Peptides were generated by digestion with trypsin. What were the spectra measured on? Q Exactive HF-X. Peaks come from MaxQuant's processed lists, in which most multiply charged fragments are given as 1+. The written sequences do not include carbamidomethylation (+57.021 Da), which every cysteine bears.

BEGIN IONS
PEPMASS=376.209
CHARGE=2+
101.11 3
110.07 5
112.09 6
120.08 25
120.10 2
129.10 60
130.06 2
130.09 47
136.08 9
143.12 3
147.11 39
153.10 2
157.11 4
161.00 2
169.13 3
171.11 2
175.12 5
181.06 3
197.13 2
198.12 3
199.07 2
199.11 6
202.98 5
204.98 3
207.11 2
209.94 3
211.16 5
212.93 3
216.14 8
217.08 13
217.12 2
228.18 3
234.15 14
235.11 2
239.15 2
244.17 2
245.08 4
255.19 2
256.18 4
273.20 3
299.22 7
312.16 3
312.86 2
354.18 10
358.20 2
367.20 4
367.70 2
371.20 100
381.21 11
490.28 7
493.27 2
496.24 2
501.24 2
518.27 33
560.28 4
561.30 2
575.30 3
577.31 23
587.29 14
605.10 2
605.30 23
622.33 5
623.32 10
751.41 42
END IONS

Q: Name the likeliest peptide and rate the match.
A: KQGGFSK
Reliability: good, 95%

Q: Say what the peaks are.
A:
| m/z | ion |
|---|---|
| 101.11 | a1 |
| 120.08 | imm F |
| 129.10 | y1-18 |
| 130.09 | y1-17 |
| 147.11 | y1 |
| 207.11 | int. FS-28 |
| 216.14 | y2-18 |
| 234.15 | y2 |
| 235.11 | int. FS |
| 239.15 | b2-18 |
| 354.18 | b4-17 |
| 367.20 | parent-18^2+ |
| 367.70 | parent-17^2+ |
| 371.20 | b4 |
| 381.21 | y3 |
| 490.28 | a5 |
| 518.27 | b5 |
| 577.31 | a6 |
| 605.30 | b6 |
| 623.32 | y6 |
| 751.41 | parent |

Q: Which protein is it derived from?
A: Ciliary microtubule-associated protein 2 (Cimap2, B1H283), residues 262 to 268.

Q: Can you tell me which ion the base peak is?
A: You are looking at b4 at m/z 371.20, which corresponds to the first 4 residues (KQGG), charge 1+.